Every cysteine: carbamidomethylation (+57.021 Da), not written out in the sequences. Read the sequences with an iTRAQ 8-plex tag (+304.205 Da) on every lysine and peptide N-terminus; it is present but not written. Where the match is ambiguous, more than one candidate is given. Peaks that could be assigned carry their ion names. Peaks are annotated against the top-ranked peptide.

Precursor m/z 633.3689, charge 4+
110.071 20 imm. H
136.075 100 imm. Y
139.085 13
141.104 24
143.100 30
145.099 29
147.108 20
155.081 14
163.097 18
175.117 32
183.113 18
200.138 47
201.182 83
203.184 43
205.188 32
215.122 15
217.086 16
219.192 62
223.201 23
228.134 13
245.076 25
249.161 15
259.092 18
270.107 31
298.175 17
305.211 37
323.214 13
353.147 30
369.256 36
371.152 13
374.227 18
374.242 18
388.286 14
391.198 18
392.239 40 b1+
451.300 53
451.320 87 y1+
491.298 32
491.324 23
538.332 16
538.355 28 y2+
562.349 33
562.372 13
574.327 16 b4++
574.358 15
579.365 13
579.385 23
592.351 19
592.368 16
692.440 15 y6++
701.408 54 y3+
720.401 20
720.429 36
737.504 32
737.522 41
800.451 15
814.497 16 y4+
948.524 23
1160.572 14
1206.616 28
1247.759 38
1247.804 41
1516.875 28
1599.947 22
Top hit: SCYKKHIYSK
ID confidence: secure
Runners-up: none in contention
Modified residues: only the fixed ones
Molecular formula: C87[13C]28H188N28[15N]4O28S
Mass error: -13.7 ppm
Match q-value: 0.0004
Protein match: Transposase MuDR plant domain-containing protein (Ahy_B02g058137, A0A445ADX6)
Organism: Arachis hypogaea

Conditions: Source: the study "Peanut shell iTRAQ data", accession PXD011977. The sample derives from Arachis hypogaea. Conditions of this sample: run type: fraction series; material: shell; extract: high-pH reversed-phase peptide fraction; itraq channels: mixed treatment conditions. Digestion of the proteins employed trypsin. The experiment used TripleTOF 5600 as its mass spectrometer.